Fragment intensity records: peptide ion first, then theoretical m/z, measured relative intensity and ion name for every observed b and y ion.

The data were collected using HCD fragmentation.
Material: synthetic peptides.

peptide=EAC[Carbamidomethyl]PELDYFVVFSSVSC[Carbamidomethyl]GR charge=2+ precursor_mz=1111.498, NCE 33
{175.119, 96} "y(1)+"; {201.087, 37} "b(2)+"; {232.140, 61} "y(2)+"; {361.118, 214} "b(3)+"; {392.171, 77} "y(3)+"; {458.170, 16} "b(4)+"; {479.203, 234} "y(4)+"; {578.271, 78} "y(5)+"
{587.213, 44} "b(5)+"; {665.304, 194} "y(6)+"; {700.297, 26} "b(6)+"; {752.336, 431} "y(7)+"; {815.324, 14} "b(7)+"; {899.404, 940} "y(8)+"; {931.443, 34} "y(16)++"; {978.387, 39} "b(8)+"
{998.472, 999} "y(9)+"; {1011.458, 26} "y(17)++"; {1097.541, 719} "y(10)+"; {1125.456, 29} "b(9)+"; {1224.524, 16} "b(10)+"; {1244.609, 633} "y(11)+"; {1407.673, 619} "y(12)+"; {1522.699, 664} "y(13)+"
{1635.784, 257} "y(14)+"; {1764.826, 75} "y(15)+"; {1861.879, 369} "y(16)+"

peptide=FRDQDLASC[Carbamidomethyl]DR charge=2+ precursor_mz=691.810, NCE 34
{175.119, 779} "y(1)+"; {290.146, 57} "y(2)+"; {304.177, 166} "b(2)+"; {388.190, 17} "b(6)++"; {419.204, 271} "b(3)+"; {423.709, 13} "b(7)++"; {450.177, 50} "y(3)+"; {537.209, 157} "y(4)+"
{547.262, 35} "b(4)+"; {608.246, 277} "y(5)+"; {618.275, 36} "y(10)++"; {662.289, 999} "b(5)+"; {721.330, 936} "y(6)+"; {775.373, 140} "b(6)+"; {836.357, 183} "y(7)+"; {846.410, 211} "b(7)+"
{933.442, 117} "b(8)+"; {964.415, 259} "y(8)+"; {1079.442, 572} "y(9)+"; {1093.473, 49} "b(9)+"; {1208.500, 601} "b(10)+"

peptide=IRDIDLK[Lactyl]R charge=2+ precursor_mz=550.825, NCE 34
{175.119, 999} "y(1)+"; {270.192, 102} "b(2)+"; {375.235, 73} "y(2)+"; {385.219, 105} "b(3)+"; {488.319, 675} "y(3)+"; {494.283, 100} "y(7)++"; {498.303, 37} "b(4)+"; {603.346, 126} "y(4)+"
{613.330, 813} "b(5)+"; {716.430, 223} "y(5)+"; {726.414, 286} "b(6)+"; {831.457, 486} "y(6)+"; {926.531, 272} "b(7)+"

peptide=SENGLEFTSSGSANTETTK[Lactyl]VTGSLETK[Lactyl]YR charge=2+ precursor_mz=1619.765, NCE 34
{175.119, 253} "y(1)+"; {338.182, 240} "y(2)+"; {639.346, 356} "y(4)+"; {881.473, 190} "y(6)+"; {1025.526, 523} "y(8)+"; {1126.574, 999} "y(9)+"; {1225.642, 324} "y(10)+"; {1425.758, 257} "y(11)+"

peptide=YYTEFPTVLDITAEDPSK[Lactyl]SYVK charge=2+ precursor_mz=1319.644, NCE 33
{147.113, 97} "y(1)+"; {327.134, 207} "b(2)+"; {428.182, 92} "b(3)+"; {496.277, 126} "y(4)+"; {557.224, 112} "b(4)+"; {696.393, 76} "y(5)+"; {880.477, 999} "y(7)+"; {995.504, 194} "y(8)+"
{1124.547, 98} "y(9)+"; {1195.584, 182} "y(10)+"; {1296.632, 290} "y(11)+"; {1409.716, 97} "y(12)+"; {1524.743, 125} "y(13)+"; {1637.827, 147} "y(14)+"; {1934.996, 99} "y(17)+"

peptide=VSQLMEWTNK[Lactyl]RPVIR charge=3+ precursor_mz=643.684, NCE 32
{175.119, 360} "y(1)+"; {187.108, 114} "b(2)+"; {288.203, 634} "y(2)+"; {315.166, 149} "b(3)+"; {320.716, 9} "y(5)++"; {420.774, 13} "y(6)++"; {428.250, 67} "b(4)+"; {477.796, 76} "y(7)++"
{484.324, 76} "y(4)+"; {528.320, 153} "y(8)++"; {559.291, 25} "b(5)+"; {621.359, 448} "y(9)++"; {640.425, 2} "y(5)+"; {645.313, 6} "b(10)++"; {685.881, 352} "y(10)++"; {751.401, 999} "y(11)++"
{807.943, 527} "y(12)++"; {871.972, 200} "y(13)++"; {915.488, 297} "y(14)++"; {975.460, 2} "b(8)+"; {1089.503, 11} "b(9)+"; {1241.711, 7} "y(9)+"

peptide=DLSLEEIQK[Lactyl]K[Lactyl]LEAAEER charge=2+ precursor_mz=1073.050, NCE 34
{175.119, 334} "y(1)+"; {229.118, 352} "b(2)+"; {304.162, 475} "y(2)+"; {316.150, 370} "b(3)+"; {429.234, 107} "b(4)+"; {433.204, 279} "y(3)+"; {504.241, 367} "y(4)+"; {558.277, 142} "b(5)+"
{575.278, 745} "y(5)+"; {609.322, 13} "y(9)++"; {664.851, 25} "b(10)++"; {673.352, 10} "y(10)++"; {687.320, 268} "b(6)+"; {704.321, 667} "y(6)+"; {800.404, 111} "b(7)+"; {817.405, 705} "y(7)+"
{821.433, 16} "b(13)++"; {928.462, 41} "b(8)+"; {1017.521, 922} "y(8)+"; {1128.578, 85} "b(9)+"; {1217.637, 789} "y(9)+"; {1328.694, 331} "b(10)+"; {1345.696, 999} "y(10)+"; {1441.778, 26} "b(11)+"
{1458.780, 498} "y(11)+"; {1570.821, 63} "b(12)+"; {1587.822, 390} "y(12)+"; {1716.865, 231} "y(13)+"; {1829.949, 25} "y(14)+"; {1916.981, 13} "y(15)+"

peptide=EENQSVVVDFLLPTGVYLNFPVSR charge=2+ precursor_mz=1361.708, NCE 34
{175.119, 62} "y(1)+"; {373.135, 34} "b(3)+"; {458.272, 122} "y(4)+"; {501.194, 37} "b(4)+"; {605.341, 40} "y(5)+"; {687.294, 39} "b(6)+"; {719.383, 67} "y(6)+"; {885.431, 38} "b(8)+"
{995.531, 62} "y(8)+"; {1349.721, 999} "y(12)+"; {1462.805, 226} "y(13)+"; {1575.889, 122} "y(14)+"; {1722.958, 114} "y(15)+"; {1837.985, 65} "y(16)+"; {1937.053, 85} "y(17)+"

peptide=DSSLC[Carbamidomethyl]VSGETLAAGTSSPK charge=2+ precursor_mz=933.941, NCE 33
{147.113, 80} "y(1)+"; {203.066, 19} "b(2)+"; {244.166, 137} "y(2)+"; {290.098, 133} "b(3)+"; {331.198, 91} "y(3)+"; {403.182, 112} "b(4)+"; {418.230, 92} "y(4)+"; {519.277, 53} "y(5)+"
{563.213, 61} "b(5)+"; {576.299, 224} "y(6)+"; {647.336, 249} "y(7)+"; {718.373, 179} "y(8)+"; {749.313, 22} "b(7)+"; {831.457, 103} "y(9)+"; {932.505, 216} "y(10)+"; {1061.547, 83} "y(11)+"
{1118.569, 394} "y(12)+"; {1205.601, 999} "y(13)+"; {1304.669, 290} "y(14)+"; {1464.700, 227} "y(15)+"

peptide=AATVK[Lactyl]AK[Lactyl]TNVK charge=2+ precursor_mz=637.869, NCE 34
{143.081, 122} "b(2)+"; {147.113, 120} "y(1)+"; {244.129, 292} "b(3)+"; {246.181, 49} "y(2)+"; {272.160, 98} "b(5)++"; {331.198, 6} "y(5)++"; {343.198, 101} "b(4)+"; {360.224, 106} "y(3)+"
{458.261, 7} "b(8)++"; {461.272, 248} "y(4)+"; {466.774, 207} "y(7)++"; {515.282, 39} "b(9)++"; {516.308, 67} "y(8)++"; {543.314, 24} "b(5)+"; {566.832, 33} "y(9)++"; {614.351, 14} "b(6)+"
{661.388, 315} "y(5)+"; {732.425, 818} "y(6)+"; {915.515, 33} "b(8)+"; {932.541, 999} "y(7)+"; {1031.609, 243} "y(8)+"; {1128.626, 15} "b(10)+"; {1132.657, 104} "y(9)+"

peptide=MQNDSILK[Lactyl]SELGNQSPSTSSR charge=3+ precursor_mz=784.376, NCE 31
{175.119, 240} "y(1)+"; {260.106, 265} "b(2)+"; {262.151, 96} "y(2)+"; {317.661, 146} "y(6)++"; {349.183, 175} "y(3)+"; {361.177, 52} "y(7)++"; {374.149, 75} "b(3)+"; {450.231, 87} "y(4)+"
{482.228, 44} "y(9)++"; {489.176, 196} "b(4)+"; {501.750, 73} "b(8)++"; {537.263, 184} "y(5)+"; {545.266, 30} "b(9)++"; {567.281, 36} "y(11)++"; {576.208, 39} "b(5)+"; {609.787, 14} "b(10)++"
{634.315, 999} "y(6)+"; {675.318, 2} "y(13)++"; {689.292, 182} "b(6)+"; {721.348, 771} "y(7)+"; {775.376, 47} "y(14)++"; {802.376, 130} "b(7)+"; {815.891, 13} "b(14)++"; {831.918, 15} "y(15)++"
{849.406, 249} "y(8)+"; {859.407, 4} "b(15)++"; {963.449, 257} "y(9)+"; {1002.492, 60} "b(8)+"; {1020.470, 596} "y(10)+"; {1046.511, 3} "y(19)++"; {1089.525, 4} "b(9)+"; {1133.555, 241} "y(11)+"
{1218.567, 43} "b(10)+"; {1262.597, 28} "y(12)+"; {1349.629, 176} "y(13)+"; {1502.716, 19} "b(13)+"

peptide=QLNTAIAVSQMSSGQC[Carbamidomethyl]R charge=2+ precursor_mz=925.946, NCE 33
{175.119, 180} "y(1)+"; {242.150, 200} "b(2)+"; {335.150, 57} "y(2)+"; {356.193, 81} "b(3)+"; {457.241, 55} "b(4)+"; {528.278, 68} "b(5)+"; {607.262, 79} "y(5)+"; {694.294, 177} "y(6)+"
{825.334, 218} "y(7)+"; {953.393, 129} "y(8)+"; {1040.425, 866} "y(9)+"; {1139.493, 519} "y(10)+"; {1210.530, 999} "y(11)+"; {1323.614, 568} "y(12)+"; {1394.651, 210} "y(13)+"; {1495.699, 173} "y(14)+"
{1609.742, 216} "y(15)+"

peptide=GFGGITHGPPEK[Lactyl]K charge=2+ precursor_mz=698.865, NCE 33
{147.113, 335} "y(1)+"; {205.097, 181} "b(2)+"; {262.119, 89} "b(3)+"; {319.140, 260} "b(4)+"; {347.229, 778} "y(2)+"; {432.224, 42} "b(5)+"; {432.732, 214} "y(7)++"; {483.256, 142} "y(8)++"
{533.272, 54} "b(6)+"; {539.798, 59} "y(9)++"; {568.309, 106} "y(10)++"; {573.324, 223} "y(4)+"; {596.820, 250} "y(11)++"; {625.812, 37} "b(12)++"; {670.377, 739} "y(5)+"; {727.398, 999} "y(6)+"
{864.457, 434} "y(7)+"; {921.458, 38} "b(10)+"; {965.505, 501} "y(8)+"; {1050.500, 382} "b(11)+"; {1078.589, 44} "y(9)+"; {1135.611, 48} "y(10)+"; {1192.632, 273} "y(11)+"; {1250.616, 145} "b(12)+"

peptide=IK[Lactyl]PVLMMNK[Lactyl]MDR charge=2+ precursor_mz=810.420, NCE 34
{175.119, 89} "y(1)+"; {290.146, 10} "y(2)+"; {314.207, 151} "b(2)+"; {411.260, 5} "b(3)+"; {421.186, 16} "y(3)+"; {510.329, 12} "b(4)+"; {555.759, 3} "y(8)++"; {621.302, 16} "y(4)+"
{623.413, 3} "b(5)+"; {653.819, 32} "y(10)++"; {735.345, 48} "y(5)+"; {753.878, 13} "y(11)++"; {866.386, 103} "y(6)+"; {997.426, 180} "y(7)+"; {1110.510, 239} "y(8)+"; {1209.579, 67} "y(9)+"
{1306.632, 999} "y(10)+"